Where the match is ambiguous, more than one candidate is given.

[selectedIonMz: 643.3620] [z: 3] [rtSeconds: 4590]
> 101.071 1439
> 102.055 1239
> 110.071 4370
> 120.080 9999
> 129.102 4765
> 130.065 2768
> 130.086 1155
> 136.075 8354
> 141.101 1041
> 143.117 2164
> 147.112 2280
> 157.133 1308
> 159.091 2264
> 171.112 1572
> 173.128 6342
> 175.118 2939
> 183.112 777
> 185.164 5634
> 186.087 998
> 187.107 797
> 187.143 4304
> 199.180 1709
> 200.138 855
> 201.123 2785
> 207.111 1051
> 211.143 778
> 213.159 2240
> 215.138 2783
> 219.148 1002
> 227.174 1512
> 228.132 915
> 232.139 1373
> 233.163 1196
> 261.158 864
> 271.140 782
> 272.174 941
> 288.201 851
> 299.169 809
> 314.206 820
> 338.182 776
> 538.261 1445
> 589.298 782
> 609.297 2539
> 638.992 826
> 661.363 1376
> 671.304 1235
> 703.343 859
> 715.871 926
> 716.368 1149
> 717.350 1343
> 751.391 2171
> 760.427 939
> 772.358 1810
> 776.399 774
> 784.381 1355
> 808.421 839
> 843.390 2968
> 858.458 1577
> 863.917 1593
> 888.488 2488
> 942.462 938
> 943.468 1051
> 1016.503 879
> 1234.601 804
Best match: VITIAGENK(gg)GAVMEILR
Conf.: very strong
Elemental formula: C83H146N24O26S
Cleavages seen: 9 of 16
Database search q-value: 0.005
Observed mass: 1927.064 Da
Order not fixed by the main ion series: V1-I2, G6-K9, G10-A11, M13-I15
What each peak is:
imm. E 102.055
y1 175.118
a2 185.164
b2 213.159
y2 288.201
b3 314.206
y5 661.363
y12^2+ 715.871
y12^2+ iso1 716.368
y13^2+ 751.391
y6 760.427
y15^2+ 858.458
y8 888.488

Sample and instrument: Sample from Arabidopsis thaliana. The digestion used trypsin. Instrument used: Q Exactive Plus. Fragmentation used: HCD.